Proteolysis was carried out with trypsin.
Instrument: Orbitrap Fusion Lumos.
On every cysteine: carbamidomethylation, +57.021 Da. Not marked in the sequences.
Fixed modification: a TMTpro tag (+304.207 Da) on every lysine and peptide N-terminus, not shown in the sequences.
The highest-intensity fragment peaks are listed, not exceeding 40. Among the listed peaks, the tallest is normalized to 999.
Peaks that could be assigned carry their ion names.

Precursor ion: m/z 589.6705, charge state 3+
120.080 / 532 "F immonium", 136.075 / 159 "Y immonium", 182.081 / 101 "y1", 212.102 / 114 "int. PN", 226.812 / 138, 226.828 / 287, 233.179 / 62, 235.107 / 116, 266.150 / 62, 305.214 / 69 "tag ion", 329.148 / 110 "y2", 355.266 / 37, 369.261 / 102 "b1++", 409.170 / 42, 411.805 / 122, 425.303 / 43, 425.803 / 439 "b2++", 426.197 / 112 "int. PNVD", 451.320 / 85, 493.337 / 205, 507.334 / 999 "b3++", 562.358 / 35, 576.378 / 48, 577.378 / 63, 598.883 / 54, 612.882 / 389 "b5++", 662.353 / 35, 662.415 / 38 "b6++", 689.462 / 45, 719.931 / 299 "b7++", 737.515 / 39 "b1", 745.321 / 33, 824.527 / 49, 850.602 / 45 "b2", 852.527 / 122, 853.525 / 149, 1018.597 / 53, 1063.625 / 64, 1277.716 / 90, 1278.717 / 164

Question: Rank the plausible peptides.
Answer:
  KLYPNVDFY - very strong, 99%

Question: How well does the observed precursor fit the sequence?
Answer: With a calculated m/z of 589.6706, the error comes to -0.2 ppm.

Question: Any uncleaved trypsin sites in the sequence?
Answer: 1, after K1.